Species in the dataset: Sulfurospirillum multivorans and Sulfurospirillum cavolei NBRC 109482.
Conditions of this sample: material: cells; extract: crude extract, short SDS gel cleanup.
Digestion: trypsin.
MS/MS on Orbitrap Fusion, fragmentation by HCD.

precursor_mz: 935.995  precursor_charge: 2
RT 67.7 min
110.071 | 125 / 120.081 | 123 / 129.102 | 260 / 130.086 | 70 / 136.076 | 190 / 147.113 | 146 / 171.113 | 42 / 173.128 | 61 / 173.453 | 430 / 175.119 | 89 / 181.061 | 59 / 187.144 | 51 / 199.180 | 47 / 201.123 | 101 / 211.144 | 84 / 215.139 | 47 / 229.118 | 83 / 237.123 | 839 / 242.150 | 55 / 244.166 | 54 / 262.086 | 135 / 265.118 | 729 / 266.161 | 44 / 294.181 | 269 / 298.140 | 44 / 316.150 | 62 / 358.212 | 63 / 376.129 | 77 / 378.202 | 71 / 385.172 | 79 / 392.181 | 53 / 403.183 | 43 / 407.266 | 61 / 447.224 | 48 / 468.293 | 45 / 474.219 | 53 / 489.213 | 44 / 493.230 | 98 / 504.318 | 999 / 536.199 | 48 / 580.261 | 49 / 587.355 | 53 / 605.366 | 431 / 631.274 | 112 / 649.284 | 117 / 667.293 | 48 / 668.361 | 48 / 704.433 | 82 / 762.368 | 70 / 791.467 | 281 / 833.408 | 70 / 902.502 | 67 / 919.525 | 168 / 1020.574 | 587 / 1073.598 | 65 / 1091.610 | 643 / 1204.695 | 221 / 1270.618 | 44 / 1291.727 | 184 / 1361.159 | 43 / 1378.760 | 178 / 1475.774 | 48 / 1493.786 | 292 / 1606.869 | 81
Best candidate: TYIDSSLATQSVTPLFK, 99%
Modifications: none | Calculated monoisotopic mass: 1869.9724 Da | Matched intensity: 82% | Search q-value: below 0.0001 | Protein match: NADH-ubiquinone oxidoreductase chain C / NADH-ubiquinone oxidoreductase chain D (nuoCD, A0AA86AK83) | Protein positions: 81-97 | Organism: Sulfurospirillum multivorans | Measured neutral mass: 1869.975 Da
Peak labels:
120.081: imm. F
129.102: y1-H2O
130.086: y1-NH3
136.076: imm. Y
147.113: y1
173.128: internal SL-CO
201.123: internal SL
211.144: internal PL
229.118: internal ID
237.123: a2
265.118: b2
294.181: y2
298.140: internal IDS-H2O
316.150: internal IDS
358.212: internal PLF
378.202: b3
392.181: internal YID
403.183: internal IDSS
407.266: y3
493.230: b4
504.318: y4
580.261: b5
587.355: y5-H2O
605.366: y5
649.284: b6-H2O
667.293: b6
704.433: y6
762.368: b7-H2O
791.467: y7
833.408: b8-H2O
902.502: y8-NH3
919.525: y8
1020.574: y9
1073.598: y10-H2O
1091.610: y10
1204.695: y11
1291.727: y12
1378.760: y13
1475.774: y14-H2O
1493.786: y14
1606.869: y15